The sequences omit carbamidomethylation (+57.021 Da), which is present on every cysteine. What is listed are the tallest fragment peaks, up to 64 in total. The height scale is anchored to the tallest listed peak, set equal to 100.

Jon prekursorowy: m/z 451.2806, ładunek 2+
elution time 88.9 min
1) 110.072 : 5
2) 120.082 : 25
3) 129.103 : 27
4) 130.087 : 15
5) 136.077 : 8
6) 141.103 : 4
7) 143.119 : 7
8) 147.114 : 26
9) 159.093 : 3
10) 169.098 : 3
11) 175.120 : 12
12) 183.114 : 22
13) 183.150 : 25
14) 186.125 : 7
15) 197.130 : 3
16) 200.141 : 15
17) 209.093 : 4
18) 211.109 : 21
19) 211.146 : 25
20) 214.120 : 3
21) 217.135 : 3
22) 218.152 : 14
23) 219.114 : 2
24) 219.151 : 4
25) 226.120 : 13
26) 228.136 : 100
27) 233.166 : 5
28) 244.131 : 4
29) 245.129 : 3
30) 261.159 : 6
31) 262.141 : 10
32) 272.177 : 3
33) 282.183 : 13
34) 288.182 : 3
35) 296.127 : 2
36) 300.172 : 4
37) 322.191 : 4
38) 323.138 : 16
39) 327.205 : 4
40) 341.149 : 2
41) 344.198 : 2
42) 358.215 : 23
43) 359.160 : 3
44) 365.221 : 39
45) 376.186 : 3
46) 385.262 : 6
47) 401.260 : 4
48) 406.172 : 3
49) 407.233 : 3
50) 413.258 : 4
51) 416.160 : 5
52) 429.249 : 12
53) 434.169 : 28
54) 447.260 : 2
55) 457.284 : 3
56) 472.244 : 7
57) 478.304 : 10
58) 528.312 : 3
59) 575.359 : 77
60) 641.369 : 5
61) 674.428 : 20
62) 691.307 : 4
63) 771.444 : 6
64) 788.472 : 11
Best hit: LNVPIFAK
Confidence: confident, 99%
Other candidates: n/a
PTMs: none
Formula: C44H72N10O10
Theoretical neutral mass: 900.5433 Da
Mass error: +3.7 ppm
Matched intensity: 70%
Stretches of unproven order: none
Peaks accounted for:
1) 110.072 : 5 n/a
2) 120.082 : 25 immonium F
3) 129.103 : 27 y1-H2O
4) 130.087 : 15 y1-NH3
5) 136.077 : 8 n/a
6) 141.103 : 4 n/a
7) 143.119 : 7 n/a
8) 147.114 : 26 y1
9) 159.093 : 3 n/a
10) 169.098 : 3 n/a
11) 175.120 : 12 n/a
12) 183.114 : 22 n/a
13) 183.150 : 25 int(PI-CO)
14) 186.125 : 7 int(NV-CO)
15) 197.130 : 3 int(VP)
16) 200.141 : 15 a2
17) 209.093 : 4 n/a
18) 211.109 : 21 b2-NH3
19) 211.146 : 25 int(PI)
20) 214.120 : 3 int(NV)
21) 217.135 : 3 n/a
22) 218.152 : 14 y2
23) 219.114 : 2 int(FA)
24) 219.151 : 4 n/a
25) 226.120 : 13 n/a
26) 228.136 : 100 b2
27) 233.166 : 5 int(IF-CO)
28) 244.131 : 4 n/a
29) 245.129 : 3 n/a
30) 261.159 : 6 int(IF)
31) 262.141 : 10 n/a
32) 272.177 : 3 n/a
33) 282.183 : 13 n/a
34) 288.182 : 3 y5++
35) 296.127 : 2 n/a
36) 300.172 : 4 n/a
37) 322.191 : 4 n/a
38) 323.138 : 16 n/a
39) 327.205 : 4 b3
40) 341.149 : 2 n/a
41) 344.198 : 2 n/a
42) 358.215 : 23 int(PIF)
43) 359.160 : 3 n/a
44) 365.221 : 39 y3
45) 376.186 : 3 n/a
46) 385.262 : 6 n/a
47) 401.260 : 4 n/a
48) 406.172 : 3 n/a
49) 407.233 : 3 b4-NH3
50) 413.258 : 4 n/a
51) 416.160 : 5 n/a
52) 429.249 : 12 int(PIFA)
53) 434.169 : 28 n/a
54) 447.260 : 2 n/a
55) 457.284 : 3 int(VPIF)
56) 472.244 : 7 n/a
57) 478.304 : 10 y4
58) 528.312 : 3 n/a
59) 575.359 : 77 y5
60) 641.369 : 5 n/a
61) 674.428 : 20 y6
62) 691.307 : 4 n/a
63) 771.444 : 6 y7-NH3
64) 788.472 : 11 y7

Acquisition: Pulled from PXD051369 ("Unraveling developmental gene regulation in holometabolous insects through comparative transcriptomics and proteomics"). The sample is from Bombyx mori. Conditions of this sample: material: whole animal; time: egg, freshly laid (white); stage: egg. The protease used was trypsin. How were the spectra acquired? On Orbitrap Exploris 480, using HCD.